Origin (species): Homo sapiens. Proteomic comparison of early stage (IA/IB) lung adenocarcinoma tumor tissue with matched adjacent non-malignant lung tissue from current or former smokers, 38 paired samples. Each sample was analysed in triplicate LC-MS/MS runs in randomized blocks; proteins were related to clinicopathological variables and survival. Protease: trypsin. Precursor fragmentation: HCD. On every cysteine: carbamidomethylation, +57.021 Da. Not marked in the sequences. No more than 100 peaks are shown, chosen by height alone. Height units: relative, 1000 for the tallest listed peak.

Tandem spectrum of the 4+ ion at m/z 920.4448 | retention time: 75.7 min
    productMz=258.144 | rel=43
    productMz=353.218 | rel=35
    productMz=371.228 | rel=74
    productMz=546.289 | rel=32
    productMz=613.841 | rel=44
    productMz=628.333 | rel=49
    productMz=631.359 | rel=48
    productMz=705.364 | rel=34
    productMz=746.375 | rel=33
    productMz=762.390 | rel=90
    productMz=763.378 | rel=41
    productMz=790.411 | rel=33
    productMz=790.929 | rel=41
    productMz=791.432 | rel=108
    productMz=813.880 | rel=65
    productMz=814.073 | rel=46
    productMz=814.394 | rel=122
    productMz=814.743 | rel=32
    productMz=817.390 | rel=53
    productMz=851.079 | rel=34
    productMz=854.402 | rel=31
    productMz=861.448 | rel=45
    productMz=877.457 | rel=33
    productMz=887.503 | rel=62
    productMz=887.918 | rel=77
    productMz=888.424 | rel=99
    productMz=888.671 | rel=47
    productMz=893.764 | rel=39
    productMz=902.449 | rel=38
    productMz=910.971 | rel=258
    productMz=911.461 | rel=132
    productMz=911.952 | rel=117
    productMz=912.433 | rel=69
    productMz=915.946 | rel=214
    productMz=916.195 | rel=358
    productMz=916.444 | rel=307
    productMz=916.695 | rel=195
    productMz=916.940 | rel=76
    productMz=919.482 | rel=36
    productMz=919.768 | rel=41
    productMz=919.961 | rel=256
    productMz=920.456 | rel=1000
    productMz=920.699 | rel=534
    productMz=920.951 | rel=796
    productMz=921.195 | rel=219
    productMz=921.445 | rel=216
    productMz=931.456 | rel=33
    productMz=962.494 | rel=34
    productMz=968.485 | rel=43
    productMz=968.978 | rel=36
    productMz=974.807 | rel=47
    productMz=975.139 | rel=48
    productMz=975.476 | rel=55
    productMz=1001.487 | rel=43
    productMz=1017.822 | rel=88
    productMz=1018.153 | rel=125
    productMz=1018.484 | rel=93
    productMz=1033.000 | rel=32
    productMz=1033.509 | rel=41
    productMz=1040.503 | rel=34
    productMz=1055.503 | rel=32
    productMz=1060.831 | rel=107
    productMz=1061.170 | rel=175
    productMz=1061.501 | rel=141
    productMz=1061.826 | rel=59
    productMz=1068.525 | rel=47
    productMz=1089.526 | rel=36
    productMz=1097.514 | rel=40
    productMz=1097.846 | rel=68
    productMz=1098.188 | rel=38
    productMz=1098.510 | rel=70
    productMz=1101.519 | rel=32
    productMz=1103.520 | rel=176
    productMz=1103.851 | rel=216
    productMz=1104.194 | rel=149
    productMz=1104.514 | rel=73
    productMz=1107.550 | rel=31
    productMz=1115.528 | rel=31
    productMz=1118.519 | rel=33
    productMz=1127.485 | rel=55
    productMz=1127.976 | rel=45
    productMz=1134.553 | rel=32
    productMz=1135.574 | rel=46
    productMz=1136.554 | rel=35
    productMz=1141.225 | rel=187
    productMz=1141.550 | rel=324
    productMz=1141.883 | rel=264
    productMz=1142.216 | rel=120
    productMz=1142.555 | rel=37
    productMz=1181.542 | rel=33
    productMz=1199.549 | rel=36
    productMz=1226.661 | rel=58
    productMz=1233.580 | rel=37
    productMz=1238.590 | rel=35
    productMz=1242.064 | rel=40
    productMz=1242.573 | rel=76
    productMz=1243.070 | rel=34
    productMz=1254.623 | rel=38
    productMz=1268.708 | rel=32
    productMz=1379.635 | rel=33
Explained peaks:
916.195,prec-NH3++++
1141.550,y29+++ 13C
916.444,prec-NH3++++ 13C
1141.883,y29+++ 13C2
1103.851,y28+++ 13C
915.946,prec-H2O++++
916.695,prec-NH3++++ 13C2
1141.225,y29+++
1103.520,y28+++
1061.170,y27+++ 13C
1104.194,y28+++ 13C2
1061.501,y27+++ 13C2
911.461,y16++
1018.153,y26+++ 13C
1142.216,y29+++ 13C3
1060.831,y27+++
888.424,b7
1018.484,y26+++ 13C2
1017.822,y26+++
916.940,prec-NH3++++ 13C3
371.228,b3
975.476,y25+++ 13C2
628.333,b5
631.359,y6
975.139,y25+++ 13C
1068.525,y19++
974.807,y25+++
258.144,b2
968.485,y17++
1001.487,b8
1033.509,y18++ 13C
763.378,b12-H2O++
902.449,y16-H2O++
1089.526,y10
968.978,y17++ 13C
353.218,b3-H2O
746.375,y7
1033.000,y18++
Shortlist:
1) EKLQEEMLQREEAENTLQSFRQ(+0.98)DVDNASLAR - 55%
2) EKLQEEMLQREEAEN(+0.98)TLQSFRQDVDNASLAR - 35%
3) EKLQEEMLQREEAENTLQ(+0.98)SFRQDVDNASLAR - 5%
Source protein: Vimentin (VIM, P08670)
Location: 187-217
Measured neutral mass: 3677.750 Da